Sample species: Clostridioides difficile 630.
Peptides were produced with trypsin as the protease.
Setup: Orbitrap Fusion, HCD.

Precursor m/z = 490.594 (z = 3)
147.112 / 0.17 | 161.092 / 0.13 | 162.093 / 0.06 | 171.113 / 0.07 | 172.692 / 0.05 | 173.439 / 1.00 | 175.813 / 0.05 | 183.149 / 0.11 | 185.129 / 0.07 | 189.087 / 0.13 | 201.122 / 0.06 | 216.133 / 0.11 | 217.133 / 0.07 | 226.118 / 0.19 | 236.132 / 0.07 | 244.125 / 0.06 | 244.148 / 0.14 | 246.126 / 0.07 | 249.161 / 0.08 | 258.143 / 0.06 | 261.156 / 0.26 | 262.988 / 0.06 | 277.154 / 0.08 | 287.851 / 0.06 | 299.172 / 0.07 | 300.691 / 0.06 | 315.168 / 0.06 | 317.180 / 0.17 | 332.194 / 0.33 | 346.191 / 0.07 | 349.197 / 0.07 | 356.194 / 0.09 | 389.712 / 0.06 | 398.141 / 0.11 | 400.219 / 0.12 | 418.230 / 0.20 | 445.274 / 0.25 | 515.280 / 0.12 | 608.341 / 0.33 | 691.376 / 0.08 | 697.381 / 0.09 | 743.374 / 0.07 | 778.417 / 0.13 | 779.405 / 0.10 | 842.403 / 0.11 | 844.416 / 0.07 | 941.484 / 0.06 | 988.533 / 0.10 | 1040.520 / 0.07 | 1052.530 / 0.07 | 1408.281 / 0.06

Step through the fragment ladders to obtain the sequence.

A neutral mass of 1468.760 Da follows from the precursor at m/z 490.594 with charge 3+.

Beginning at water plus a proton (19.018), read the y ions from the C-terminus:
y1 147.112: +128.094 = K
y2 261.156: +114.044 = N
y3 332.194: +71.038 = A
y4 445.274: +113.080 = L/I
y5 608.341: +163.067 = Y
y7 842.403: +234.062 = possibly C + M, or M(+15.99) + S
y9 1052.530: +210.127 = possibly L/I + P
Mass difference, last y ion to MH+: 417.24 = residues left unassigned

Start at 1.007 (a proton) and follow the b series from the N-terminus:
b2 189.087: +188.080 = possibly G + M, or S + T
b3 317.180: +128.093 = K
b4 418.230: +101.050 = T
b5 515.280: +97.050 = P

Across the two ladders, b 515.280 to the complement of y 842.403: 113.09 = L/I

Combined: [188.080]KTPL[234.062]YLANK. These steps give only the mass of each gap. Each L may be isoleucine.

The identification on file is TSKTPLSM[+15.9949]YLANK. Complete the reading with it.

The gap of 188.080 is TS, calculated 188.080.
The gap of 234.062 is SM[+15.9949], calculated 234.067.
The whole peptide comes to 1468.760 Da, against 1468.760 measured.

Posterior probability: 99%
Explained peaks:
147.112	y1
161.092	a2
185.129	internal-LA
189.087	b2
201.122	internal-LS
216.133	internal-SK
244.125	y2-NH3
249.161	internal-YL-CO
258.143	b5²⁺
261.156	y2
277.154	internal-YL
299.172	b3-H2O
315.168	y3-NH3
317.180	b3
332.194	y3
349.197	b7-H2O²⁺
400.219	b4-H2O
418.230	b4
445.274	y4
515.280	b5
608.341	y5
691.376	y6-CH4SO
697.381	b7-H2O
842.403	y7
844.416	b8-H2O
1052.530	y9